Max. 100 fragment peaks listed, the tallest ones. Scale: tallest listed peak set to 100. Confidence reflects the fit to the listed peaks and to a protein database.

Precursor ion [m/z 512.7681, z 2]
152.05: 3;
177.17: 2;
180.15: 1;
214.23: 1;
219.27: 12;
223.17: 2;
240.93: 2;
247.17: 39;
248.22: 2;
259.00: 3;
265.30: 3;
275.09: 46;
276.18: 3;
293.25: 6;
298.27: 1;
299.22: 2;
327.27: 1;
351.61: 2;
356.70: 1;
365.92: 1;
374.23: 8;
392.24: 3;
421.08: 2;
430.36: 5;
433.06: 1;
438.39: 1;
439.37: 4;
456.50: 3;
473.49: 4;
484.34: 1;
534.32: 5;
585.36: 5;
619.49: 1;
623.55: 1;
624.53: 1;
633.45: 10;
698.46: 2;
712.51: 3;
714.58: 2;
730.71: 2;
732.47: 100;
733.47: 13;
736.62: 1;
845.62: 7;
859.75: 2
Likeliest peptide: (+42.01)-HIVVKEEE
Chance of being right: 0.85
Theoretical neutral mass: 1023.5237 Da
Error: -2.0 ppm
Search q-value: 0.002
Neutral mass: 1023.522 Da
Identified fragments:
| m/z | ion |
|---|---|
| 152.05 | a1 |
| 265.30 | a2 |
| 275.09 | b2-H2O |
| 293.25 | b2 |
| 374.23 | b3-H2O |
| 392.24 | b3 |
| 439.37 | b7^2 |
| 473.49 | b4-H2O |
| 534.32 | y4 |
| 619.49 | b5 |
| 633.45 | y5 |
| 714.58 | y6-H2O |
| 732.47 | y6 |
| 733.47 | y6 M+1 |
| 845.62 | y7 |

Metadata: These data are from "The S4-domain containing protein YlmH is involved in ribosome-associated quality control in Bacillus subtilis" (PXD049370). organism=Bacillus subtilis subsp. subtilis str. 168. Sample details: strain: 168; material: cells; medium: LB; extract: anti-FLAG affinity pull-down, in-gel tryptic digest. The protein sample was treated with trypsin for digestion. Instrument = Q Exactive Plus. Fragment m/z values are accurate only to about 0.5.